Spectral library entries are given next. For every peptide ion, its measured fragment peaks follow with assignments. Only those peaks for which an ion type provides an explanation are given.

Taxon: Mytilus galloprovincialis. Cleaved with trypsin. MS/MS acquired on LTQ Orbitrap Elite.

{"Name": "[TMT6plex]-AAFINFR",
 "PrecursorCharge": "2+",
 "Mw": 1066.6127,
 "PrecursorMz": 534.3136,
 "ms2": [[120.081,208,"immonium F"],[175.119,250,"y1"],[230.170,1000,"cleaved tag"],[273.213,53,"a1"],[301.208,87,"b1"],[305.161,67,"y2-NH3"],[372.244,218,"b2"],[419.204,55,"y3-NH3"],[436.229,53,"y3"],[491.317,106,"a3"],[519.313,428,"b3"],[549.315,30,"y4"],[632.395,71,"b4"],[696.381,39,"y5"],[746.437,70,"b5"],[767.418,71,"y6"]]}
Certainty: near certain, 99%

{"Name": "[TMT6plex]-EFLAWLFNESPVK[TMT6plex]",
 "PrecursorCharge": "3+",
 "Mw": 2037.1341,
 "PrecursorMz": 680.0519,
 "ms2": [[120.080,346,"immonium F"],[159.092,498,"immonium W"],[216.098,33,"int. NE-CO"],[230.170,166,"cleaved tag"],[244.094,65,"int. NE"],[262.120,39,"int. FN"],[359.211,126,"b1"],[376.276,366,"y1"],[475.344,132,"y2"],[506.281,308,"b2"],[572.396,447,"y3"],[591.367,89,"a3"],[619.364,478,"b3"],[659.429,179,"y4"],[662.409,141,"a4"],[690.401,1000,"b4"],[848.488,105,"a5"],[876.482,355,"b5"],[989.558,93,"b6"]]}
Certainty: near certain, 99%